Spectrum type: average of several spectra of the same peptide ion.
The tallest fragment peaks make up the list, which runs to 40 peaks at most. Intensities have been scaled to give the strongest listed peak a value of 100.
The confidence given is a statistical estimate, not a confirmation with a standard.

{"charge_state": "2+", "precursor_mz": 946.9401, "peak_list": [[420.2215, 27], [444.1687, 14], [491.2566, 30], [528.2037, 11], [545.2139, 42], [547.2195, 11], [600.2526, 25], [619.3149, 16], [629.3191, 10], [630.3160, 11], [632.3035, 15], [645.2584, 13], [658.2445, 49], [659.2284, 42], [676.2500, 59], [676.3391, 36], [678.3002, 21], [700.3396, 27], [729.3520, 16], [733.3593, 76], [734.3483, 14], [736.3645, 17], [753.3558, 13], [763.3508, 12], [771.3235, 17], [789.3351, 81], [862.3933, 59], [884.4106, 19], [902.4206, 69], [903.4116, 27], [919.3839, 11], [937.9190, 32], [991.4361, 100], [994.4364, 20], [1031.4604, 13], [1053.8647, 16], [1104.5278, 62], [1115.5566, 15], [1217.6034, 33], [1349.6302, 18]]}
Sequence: AEDQTMLLEEGGQAMAAK, 99%
PTMs: none
Chemical formula: C77H129N21O30S2
Matched intensity: 75%
Order taken from the database: A1-Q4, M15-K18
Annotated peaks: 420.2215 (y4+), 444.1687 (b4+), 491.2566 (y5+), 545.2139 (b5+), 619.3149 (y6+), 658.2445 (b6-H2O+), 659.2284 (b6-NH3+), 676.2500 (b6+), 676.3391 (y7+), 733.3593 (y8+), 771.3235 (b7-H2O+), 789.3351 (b7+), 862.3933 (y9+), 884.4106 (b8-H2O+), 902.4206 (b8+), 903.4116 (b8+ iso1), 937.9190 (prec-H2O++), 991.4361 (y10+), 1031.4604 (b9+), 1104.5278 (y11+), 1217.6034 (y12+)

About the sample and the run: The sample originates from Zea mays. Fragmented by CID.